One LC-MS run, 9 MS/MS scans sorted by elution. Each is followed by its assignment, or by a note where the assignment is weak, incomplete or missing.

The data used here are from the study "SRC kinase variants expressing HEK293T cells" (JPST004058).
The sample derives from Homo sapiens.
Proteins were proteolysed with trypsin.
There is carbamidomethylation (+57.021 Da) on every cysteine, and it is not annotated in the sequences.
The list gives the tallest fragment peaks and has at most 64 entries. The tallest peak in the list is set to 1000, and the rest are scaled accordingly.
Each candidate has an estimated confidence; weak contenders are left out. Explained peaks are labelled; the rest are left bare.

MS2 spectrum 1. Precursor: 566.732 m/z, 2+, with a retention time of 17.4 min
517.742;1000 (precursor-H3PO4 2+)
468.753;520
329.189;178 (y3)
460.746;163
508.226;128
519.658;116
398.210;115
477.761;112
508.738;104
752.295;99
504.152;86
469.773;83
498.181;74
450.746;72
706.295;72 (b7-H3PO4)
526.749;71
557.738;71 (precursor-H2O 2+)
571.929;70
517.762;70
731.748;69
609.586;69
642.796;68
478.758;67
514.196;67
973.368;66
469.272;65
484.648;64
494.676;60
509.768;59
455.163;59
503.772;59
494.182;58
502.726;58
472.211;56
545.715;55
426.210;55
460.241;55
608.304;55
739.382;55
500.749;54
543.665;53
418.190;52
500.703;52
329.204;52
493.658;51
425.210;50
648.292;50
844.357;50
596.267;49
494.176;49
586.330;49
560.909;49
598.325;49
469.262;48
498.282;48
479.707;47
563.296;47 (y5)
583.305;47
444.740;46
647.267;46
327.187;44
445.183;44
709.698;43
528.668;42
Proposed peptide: MAEAS(ph)PHPGR [60%]

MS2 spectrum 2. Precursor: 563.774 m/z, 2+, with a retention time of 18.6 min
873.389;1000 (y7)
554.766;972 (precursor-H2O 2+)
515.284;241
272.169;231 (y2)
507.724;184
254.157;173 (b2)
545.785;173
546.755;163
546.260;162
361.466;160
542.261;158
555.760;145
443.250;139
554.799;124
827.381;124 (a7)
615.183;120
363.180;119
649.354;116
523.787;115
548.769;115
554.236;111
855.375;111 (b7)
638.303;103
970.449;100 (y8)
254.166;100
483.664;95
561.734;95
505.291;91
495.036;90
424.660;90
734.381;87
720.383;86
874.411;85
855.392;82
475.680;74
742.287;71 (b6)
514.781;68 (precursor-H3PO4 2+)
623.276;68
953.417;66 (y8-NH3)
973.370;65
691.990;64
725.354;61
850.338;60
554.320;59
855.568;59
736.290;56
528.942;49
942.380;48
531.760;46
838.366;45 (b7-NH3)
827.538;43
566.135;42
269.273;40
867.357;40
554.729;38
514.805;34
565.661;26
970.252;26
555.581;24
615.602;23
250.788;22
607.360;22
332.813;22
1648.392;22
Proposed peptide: RPSTY(ph)GIPR [90%]
Matched intensity: 40%
Cleavages seen: 4 of 8
Protein's organism: Homo sapiens

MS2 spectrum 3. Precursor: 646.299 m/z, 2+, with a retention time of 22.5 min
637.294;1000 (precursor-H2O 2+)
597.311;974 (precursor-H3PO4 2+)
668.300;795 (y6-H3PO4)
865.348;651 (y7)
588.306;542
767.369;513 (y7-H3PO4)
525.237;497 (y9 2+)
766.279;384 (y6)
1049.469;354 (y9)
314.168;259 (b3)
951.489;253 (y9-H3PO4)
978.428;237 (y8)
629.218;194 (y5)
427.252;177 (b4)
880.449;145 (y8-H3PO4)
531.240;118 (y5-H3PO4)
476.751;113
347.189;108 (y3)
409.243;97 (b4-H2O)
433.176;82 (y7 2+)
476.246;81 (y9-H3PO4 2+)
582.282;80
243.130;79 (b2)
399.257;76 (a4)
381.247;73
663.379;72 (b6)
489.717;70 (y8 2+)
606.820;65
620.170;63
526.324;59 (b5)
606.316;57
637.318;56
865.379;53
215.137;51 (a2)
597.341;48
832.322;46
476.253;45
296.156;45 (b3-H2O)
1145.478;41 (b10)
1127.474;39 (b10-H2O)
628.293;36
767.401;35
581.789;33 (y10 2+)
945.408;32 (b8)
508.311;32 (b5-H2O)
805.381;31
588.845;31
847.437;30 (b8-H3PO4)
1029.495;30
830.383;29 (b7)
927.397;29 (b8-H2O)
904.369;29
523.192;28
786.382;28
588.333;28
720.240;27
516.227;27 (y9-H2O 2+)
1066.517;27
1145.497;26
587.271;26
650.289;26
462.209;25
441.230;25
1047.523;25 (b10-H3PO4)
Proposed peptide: EIAIVHS(ph)DAEK [99%]
Matched intensity: 82%
Cleavages seen: 9 of 10
Protein's organism: Homo sapiens

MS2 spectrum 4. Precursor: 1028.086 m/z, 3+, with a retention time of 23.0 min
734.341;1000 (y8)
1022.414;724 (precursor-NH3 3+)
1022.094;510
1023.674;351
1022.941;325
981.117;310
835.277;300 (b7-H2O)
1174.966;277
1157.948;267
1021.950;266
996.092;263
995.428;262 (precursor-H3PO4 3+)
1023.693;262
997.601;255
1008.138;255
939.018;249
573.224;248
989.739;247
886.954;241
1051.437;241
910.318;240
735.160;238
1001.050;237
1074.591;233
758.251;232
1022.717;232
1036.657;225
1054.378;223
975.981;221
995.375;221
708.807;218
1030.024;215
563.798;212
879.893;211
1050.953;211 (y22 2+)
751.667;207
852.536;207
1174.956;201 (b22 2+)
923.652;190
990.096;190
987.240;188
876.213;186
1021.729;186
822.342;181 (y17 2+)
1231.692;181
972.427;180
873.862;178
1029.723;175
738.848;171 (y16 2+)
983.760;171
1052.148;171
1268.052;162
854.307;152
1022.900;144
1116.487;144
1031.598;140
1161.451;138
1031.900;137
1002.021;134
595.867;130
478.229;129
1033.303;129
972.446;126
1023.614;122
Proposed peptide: EDKS(ph)PSEESAPTTS(ph)PESVSGSVPSSGSSGR [25%] / EDKS(ph)PSEES(ph)APTTSPESVSGSVPSSGSSGR [5%]
The peaks do not settle the modification site.

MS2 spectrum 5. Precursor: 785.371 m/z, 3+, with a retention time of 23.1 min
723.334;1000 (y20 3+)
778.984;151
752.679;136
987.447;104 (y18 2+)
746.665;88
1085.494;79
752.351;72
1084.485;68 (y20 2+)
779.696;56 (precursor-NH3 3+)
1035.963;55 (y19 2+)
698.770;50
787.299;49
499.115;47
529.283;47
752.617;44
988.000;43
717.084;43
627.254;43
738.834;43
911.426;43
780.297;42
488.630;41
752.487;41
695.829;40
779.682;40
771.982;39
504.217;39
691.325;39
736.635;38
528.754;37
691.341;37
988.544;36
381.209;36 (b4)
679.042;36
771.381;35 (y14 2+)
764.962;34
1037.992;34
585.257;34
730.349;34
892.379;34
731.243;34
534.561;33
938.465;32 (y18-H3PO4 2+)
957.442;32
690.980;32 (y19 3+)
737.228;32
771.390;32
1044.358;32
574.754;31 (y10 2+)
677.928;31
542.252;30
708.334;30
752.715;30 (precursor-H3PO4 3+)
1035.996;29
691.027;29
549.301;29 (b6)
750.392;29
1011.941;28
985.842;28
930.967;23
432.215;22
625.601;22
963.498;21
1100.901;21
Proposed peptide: VSPPPAPS(ph)PPKAPDTNKEDDSK [85%]
Matched intensity: 41%
Cleavages seen: 6 of 21
Protein's organism: Homo sapiens

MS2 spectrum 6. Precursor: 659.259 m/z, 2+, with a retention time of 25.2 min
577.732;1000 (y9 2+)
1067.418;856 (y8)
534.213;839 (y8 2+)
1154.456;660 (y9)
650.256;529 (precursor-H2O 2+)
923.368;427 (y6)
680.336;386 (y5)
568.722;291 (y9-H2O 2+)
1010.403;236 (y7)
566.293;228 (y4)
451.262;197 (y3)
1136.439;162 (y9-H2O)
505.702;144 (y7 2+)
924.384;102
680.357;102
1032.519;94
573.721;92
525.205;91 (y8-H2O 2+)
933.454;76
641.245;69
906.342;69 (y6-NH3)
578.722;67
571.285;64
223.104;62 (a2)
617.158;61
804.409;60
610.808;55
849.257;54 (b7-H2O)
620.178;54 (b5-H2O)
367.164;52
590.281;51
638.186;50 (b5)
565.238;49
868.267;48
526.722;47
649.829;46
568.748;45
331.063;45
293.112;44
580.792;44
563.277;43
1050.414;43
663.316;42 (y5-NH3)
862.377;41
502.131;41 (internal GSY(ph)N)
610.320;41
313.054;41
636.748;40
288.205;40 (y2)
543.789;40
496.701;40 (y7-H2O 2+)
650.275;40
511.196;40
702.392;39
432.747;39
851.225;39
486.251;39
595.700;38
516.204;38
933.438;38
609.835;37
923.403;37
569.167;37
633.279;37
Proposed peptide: YSGSY(ph)NDYLR [99%]
Matched intensity: 76%
Cleavages seen: 8 of 9
Protein's organism: Homo sapiens

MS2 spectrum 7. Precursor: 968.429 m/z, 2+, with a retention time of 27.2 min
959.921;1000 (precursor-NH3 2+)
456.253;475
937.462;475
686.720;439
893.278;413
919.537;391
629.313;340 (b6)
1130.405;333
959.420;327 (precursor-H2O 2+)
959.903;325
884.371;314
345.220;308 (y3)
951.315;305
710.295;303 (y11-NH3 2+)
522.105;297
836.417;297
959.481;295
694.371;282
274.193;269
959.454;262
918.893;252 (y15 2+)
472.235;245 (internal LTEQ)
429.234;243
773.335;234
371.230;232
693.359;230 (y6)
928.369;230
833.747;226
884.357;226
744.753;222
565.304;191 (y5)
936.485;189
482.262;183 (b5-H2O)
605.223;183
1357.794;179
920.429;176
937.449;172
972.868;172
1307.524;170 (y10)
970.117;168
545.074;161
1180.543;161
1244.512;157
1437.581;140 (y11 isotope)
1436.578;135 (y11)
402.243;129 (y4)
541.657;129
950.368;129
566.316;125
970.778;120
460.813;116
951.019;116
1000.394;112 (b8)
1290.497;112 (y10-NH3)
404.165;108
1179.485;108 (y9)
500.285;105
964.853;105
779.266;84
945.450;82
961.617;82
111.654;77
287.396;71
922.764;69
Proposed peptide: VADLTEQY(ph)NEQYGAVR [99%]
Matched intensity: 30%
Cleavages seen: 9 of 15
Protein's organism: Homo sapiens

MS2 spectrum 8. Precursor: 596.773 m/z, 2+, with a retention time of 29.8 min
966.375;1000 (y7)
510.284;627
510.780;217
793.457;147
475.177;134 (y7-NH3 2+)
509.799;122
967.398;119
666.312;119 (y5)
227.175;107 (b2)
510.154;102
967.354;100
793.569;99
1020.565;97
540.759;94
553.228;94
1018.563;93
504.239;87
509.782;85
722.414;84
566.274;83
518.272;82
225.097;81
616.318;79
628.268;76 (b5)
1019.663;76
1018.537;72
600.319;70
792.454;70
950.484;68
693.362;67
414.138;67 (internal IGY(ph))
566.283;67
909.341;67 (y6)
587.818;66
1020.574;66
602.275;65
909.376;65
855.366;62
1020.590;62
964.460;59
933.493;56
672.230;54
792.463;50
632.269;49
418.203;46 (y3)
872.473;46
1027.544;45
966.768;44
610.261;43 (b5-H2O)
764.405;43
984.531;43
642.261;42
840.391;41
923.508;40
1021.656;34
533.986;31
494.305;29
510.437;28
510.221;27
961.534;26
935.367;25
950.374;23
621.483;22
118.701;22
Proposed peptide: LIGY(ph)TFQDR [99%]
Matched intensity: 28%
Cleavages seen: 5 of 8
Protein's organism: Homo sapiens

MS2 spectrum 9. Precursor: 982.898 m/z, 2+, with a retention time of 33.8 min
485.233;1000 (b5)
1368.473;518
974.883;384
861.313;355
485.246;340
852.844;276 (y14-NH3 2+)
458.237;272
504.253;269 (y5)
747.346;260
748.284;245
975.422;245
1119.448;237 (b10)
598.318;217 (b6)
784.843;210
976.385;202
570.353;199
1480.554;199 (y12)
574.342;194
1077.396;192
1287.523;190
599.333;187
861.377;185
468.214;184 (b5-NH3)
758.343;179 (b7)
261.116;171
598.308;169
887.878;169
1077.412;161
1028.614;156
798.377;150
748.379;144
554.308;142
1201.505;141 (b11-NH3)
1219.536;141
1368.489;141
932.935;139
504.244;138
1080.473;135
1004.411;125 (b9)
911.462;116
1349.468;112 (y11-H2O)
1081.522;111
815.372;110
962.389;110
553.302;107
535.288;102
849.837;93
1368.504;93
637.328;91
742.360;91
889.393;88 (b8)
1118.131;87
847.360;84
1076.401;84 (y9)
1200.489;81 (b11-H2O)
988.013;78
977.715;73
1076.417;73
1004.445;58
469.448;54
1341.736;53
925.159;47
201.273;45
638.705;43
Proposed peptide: AGDQIICMDDVY(ph)GGTNR [90%]
Matched intensity: 29%
Cleavages seen: 7 of 16
Protein's organism: Homo sapiens